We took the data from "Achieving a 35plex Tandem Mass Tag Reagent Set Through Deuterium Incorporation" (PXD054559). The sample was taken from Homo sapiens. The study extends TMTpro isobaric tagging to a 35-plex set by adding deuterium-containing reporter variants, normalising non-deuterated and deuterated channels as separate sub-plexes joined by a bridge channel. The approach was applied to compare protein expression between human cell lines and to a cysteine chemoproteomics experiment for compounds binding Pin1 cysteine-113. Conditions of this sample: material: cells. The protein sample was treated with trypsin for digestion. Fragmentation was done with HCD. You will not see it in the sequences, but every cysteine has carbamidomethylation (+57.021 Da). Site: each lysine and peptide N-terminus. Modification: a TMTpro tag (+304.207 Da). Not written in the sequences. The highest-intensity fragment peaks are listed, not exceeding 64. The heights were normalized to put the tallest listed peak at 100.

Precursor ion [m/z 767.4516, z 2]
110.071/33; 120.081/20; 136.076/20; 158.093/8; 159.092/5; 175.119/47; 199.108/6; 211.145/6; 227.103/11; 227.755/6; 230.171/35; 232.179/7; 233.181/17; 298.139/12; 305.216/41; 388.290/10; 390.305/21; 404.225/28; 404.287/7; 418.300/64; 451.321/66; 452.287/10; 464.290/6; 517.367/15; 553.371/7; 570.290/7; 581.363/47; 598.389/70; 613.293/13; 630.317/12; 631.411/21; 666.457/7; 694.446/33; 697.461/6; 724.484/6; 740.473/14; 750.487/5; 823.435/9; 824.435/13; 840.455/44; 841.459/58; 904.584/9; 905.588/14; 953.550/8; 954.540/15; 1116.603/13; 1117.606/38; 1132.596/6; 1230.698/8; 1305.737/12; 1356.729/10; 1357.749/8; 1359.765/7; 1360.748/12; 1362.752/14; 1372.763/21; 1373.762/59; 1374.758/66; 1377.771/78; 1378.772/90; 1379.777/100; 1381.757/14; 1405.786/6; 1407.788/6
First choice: LYIPLPEASAR
Confidence in the match: 99%
Molecular formula: C65[13C]7H117N15[15N]2O19
Theoretical neutral mass: 1532.8887 Da
Error: -0.0 ppm
Matched intensity: 30%
Backbone bonds with an ion: 6 of 10
Protein: Fidgetin-like protein 1 (FIGNL1, Q6PIW4)
Residues the ladder does not order: P4-L5, P6-E7, A8-A10
Interpreted peaks: 175.119 -> y1+ +R | 404.225 -> y4+ +ASA | 630.317 -> y6+ +PE | 840.455 -> y8+ +PL | 953.550 -> y9+ +I | 1116.603 -> y10+ +Y | 418.300 -> b1+ +L | 581.363 -> b2+ +Y | 694.446 -> b3+ +I | 904.584 -> b5+ +PL | 158.093 -> y1-NH3+ | 613.293 -> y6-NH3+ | 823.435 -> y8-NH3+ | 390.305 -> a1+ | 553.371 -> a2+ | 666.457 -> a3+ | 298.139 -> internal-PEA | 136.076 -> immonium Y | 305.216 -> tag ion